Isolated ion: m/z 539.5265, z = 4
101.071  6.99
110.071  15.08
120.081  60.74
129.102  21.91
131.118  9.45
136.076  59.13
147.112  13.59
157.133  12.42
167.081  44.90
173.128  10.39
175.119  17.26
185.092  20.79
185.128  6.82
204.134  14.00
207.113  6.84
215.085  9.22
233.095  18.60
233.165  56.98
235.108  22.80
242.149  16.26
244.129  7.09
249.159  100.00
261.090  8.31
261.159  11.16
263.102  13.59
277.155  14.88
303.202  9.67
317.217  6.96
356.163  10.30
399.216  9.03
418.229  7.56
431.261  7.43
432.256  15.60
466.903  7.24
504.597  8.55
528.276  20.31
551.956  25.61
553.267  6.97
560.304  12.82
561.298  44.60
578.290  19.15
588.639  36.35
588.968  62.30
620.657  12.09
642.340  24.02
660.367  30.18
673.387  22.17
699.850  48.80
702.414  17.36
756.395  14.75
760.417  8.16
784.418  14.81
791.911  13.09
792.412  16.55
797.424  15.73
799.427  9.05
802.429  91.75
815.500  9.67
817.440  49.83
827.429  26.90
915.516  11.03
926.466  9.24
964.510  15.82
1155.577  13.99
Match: EMLQAAIDKTQEHVEGTVR
Estimated confidence: 99%
Also possible: nothing close
Mods: none
Elemental formula: C90H151N27O32S
Theoretical neutral mass: 2154.0739 Da
Mass error: +1.4 ppm
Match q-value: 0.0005
Precursor neutral mass: 2154.077 Da
Residues the ladder does not order: E1-M2, L3-Q4, T10-Q11, G16-V18
Peaks accounted for:
- y1 +R, 175.119
- y4 +GTV, 432.256
- y5 +E, 561.298
- y6 +V, 660.367
- y7 +H, 797.424
- y7(2+), 399.216
- y8 +E, 926.466
- y10 +TQ, 1155.577
- y10(2+), 578.290
- y11(2+) +K, 642.340
- y12(2+) +D, 699.850
- y12(3+), 466.903
- y13(2+) +I, 756.395
- y13(3+), 504.597
- y14(2+) +A, 791.911
- y14(3+), 528.276
- y15(2+) +A, 827.429
- y15(3+), 551.956
- b2 +EM, 261.090
- b3-18, 356.163
- a2, 233.095
- imm Q, 101.071
- imm H, 110.071
- y14(2+)+i, 792.412

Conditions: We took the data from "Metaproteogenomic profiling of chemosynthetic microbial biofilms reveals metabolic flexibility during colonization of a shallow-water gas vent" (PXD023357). Sample details: organism: microbial mat metagenome (Epsilon- and Gammaproteobacteria); material: filamentous microbial biofilm; setting: shallow-water marine gas vent, about 3 m depth; extract: total protein, Laemmli buffer and urea, in-gel trypsin digest; method: label-free nanoLC-MS/MS, C18, Q Exactive HF, data-dependent acquisition. The proteins were cleaved with trypsin.